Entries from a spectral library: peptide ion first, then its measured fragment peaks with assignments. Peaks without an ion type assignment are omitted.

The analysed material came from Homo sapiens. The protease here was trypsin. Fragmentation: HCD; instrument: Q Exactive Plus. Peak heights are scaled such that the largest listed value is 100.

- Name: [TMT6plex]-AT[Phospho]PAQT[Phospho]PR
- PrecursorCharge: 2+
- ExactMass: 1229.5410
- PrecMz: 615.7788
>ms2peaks
272.171 Th / 100 = y2
384.243 Th / 85 = b2-H3PO4
566.791 Th / 71 = prec-H3PO4++
175.118 Th / 65 = y1
230.170 Th / 45 = tag ion
651.355 Th / 39 = y6-H3PO4
301.206 Th / 12 = b1
255.144 Th / 11 = y2-NH3
158.092 Th / 10 = y1-NH3
482.220 Th / 9 = b2
273.211 Th / 8 = a1
861.404 Th / 7 = b6-H3PO4
355.207 Th / 6 = y3-H3PO4
680.391 Th / 5 = b5-H3PO4
749.333 Th / 5 = y6
254.161 Th / 4 = y2-H2O
157.108 Th / 3 = y1-H2O
552.331 Th / 3 = b4-H3PO4
481.296 Th / 2 = b3-H3PO4
483.266 Th / 2 = y4-H3PO4
Reliability: 0.99

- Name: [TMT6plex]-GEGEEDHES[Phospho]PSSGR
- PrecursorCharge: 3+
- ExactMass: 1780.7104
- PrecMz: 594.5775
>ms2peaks
846.367 Th / 100 = b6
503.257 Th / 65 = y5
175.118 Th / 49 = y1
701.320 Th / 40 = y7-H3PO4
602.297 Th / 28 = b4
572.278 Th / 23 = y6-H3PO4
731.340 Th / 21 = b5
230.169 Th / 18 = tag ion
158.091 Th / 15 = y1-NH3
492.217 Th / 14 = b7++
591.248 Th / 12 = b9-H3PO4++
561.917 Th / 11 = prec-H3PO4+++
574.302 Th / 10 = a4
416.234 Th / 10 = b2
473.256 Th / 10 = b3
703.345 Th / 10 = a5
406.204 Th / 8 = y4
267.108 Th / 8 = HE internal
483.211 Th / 8 = b7-H2O++
828.355 Th / 7 = b6-H2O
556.737 Th / 7 = b8++
838.379 Th / 6 = y8-H3PO4
485.247 Th / 6 = y5-H2O
225.097 Th / 6 = DH-CO internal
319.172 Th / 5 = y3
232.139 Th / 5 = y2
253.093 Th / 5 = DH internal
486.229 Th / 4 = y5-NH3
287.191 Th / 4 = b1
388.238 Th / 4 = a2
983.426 Th / 3 = b7
Reliability: 0.99

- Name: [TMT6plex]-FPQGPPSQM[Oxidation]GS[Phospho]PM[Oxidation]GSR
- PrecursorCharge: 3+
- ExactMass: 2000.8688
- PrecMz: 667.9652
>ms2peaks
659.369 Th / 100 = b4
377.237 Th / 44 = b1
602.348 Th / 25 = b3
230.170 Th / 24 = tag ion
499.261 Th / 20 = y5-CH4SO
563.258 Th / 15 = y5
689.301 Th / 11 = y7-H3PO4
631.374 Th / 9 = a4
175.118 Th / 9 = y1
574.353 Th / 8 = a3
642.343 Th / 8 = b4-NH3
349.242 Th / 8 = a1
319.171 Th / 8 = y3
226.118 Th / 5 = PQ internal
474.290 Th / 5 = b2
155.081 Th / 4 = GP internal
283.139 Th / 4 = PQG internal
1148.478 Th / 4 = y11-H3PO4
940.506 Th / 3 = b7
262.150 Th / 3 = y2
836.337 Th / 3 = y8-H3PO4
282.144 Th / 3 = PPS internal
870.315 Th / 3 = y8-CH4SO
756.421 Th / 2 = b5
410.202 Th / 2 = PPSQ internal
1182.457 Th / 2 = y11-CH4SO
1068.565 Th / 2 = b8
264.134 Th / 2 = PPS-H2O internal
120.081 Th / 2 = immonium F
157.097 Th / 2 = PS-CO internal
185.092 Th / 2 = PS internal
545.248 Th / 2 = y5-H2O
787.277 Th / 2 = y7
912.511 Th / 2 = a7
282.133 Th / 2 = y5++
922.496 Th / 2 = b7-H2O
Reliability: 0.99